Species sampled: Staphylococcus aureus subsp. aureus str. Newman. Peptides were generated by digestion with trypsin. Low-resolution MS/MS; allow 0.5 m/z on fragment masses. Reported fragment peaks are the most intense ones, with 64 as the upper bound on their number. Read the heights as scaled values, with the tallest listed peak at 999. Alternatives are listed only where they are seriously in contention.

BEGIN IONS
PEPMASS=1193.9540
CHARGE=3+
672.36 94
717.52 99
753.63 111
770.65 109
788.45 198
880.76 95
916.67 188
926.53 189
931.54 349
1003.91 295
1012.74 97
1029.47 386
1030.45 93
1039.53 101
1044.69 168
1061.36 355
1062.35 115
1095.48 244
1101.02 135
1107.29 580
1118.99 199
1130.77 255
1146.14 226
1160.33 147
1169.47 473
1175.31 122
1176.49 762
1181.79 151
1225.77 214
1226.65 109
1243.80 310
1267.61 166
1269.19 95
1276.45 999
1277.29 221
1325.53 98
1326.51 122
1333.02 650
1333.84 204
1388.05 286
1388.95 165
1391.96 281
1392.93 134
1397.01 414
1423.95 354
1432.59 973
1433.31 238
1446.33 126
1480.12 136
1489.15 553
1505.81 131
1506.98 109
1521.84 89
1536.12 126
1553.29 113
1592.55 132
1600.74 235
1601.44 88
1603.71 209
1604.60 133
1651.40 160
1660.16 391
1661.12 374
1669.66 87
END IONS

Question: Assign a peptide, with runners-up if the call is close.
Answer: MKDTQLAQITLTDDSTGAIANPIHLSTAYKHPK (confidence 99%)

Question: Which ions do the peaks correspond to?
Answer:
* 672.36 = y(5)
* 717.52 = b(6)
* 753.63 = y(13)^2+
* 788.45 = b(7)
* 916.67 = b(8)
* 931.54 = y(8)
* 1003.91 = y(19)^2+
* 1029.47 = b(9) or b(20)-H2O^2+
* 1044.69 = y(9)
* 1061.36 = y(20)^2+
* 1095.48 = b(21)^2+
* 1118.99 = y(21)^2+
* 1130.77 = b(10)
* 1169.47 = y(22)^2+
* 1181.79 = y(10)
* 1225.77 = y(23)^2+ or b(11)-H2O
* 1243.80 = b(11)
* 1276.45 = y(24)^2+
* 1325.53 = b(25)^2+
* 1333.02 = y(25)^2+
* 1391.96 = y(12)
* 1392.93 = y(12) isotope
* 1397.01 = y(26)^2+
* 1432.59 = y(27)^2+
* 1489.15 = y(28)^2+
* 1505.81 = y(13)
* 1506.98 = y(13) isotope
* 1553.29 = y(29)^2+
* 1600.74 = b(30)^2+
* 1603.71 = y(30)^2+
* 1660.16 = b(31)-H2O^2+

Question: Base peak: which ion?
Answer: You are looking at y(24)^2+ at m/z 1276.45, which corresponds to the last 24 residues (TLTDDSTGAIANPIHLSTAYKHPK), charge 2+.

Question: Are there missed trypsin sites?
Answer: No cut occurred after K2 and K30, so the count is 2.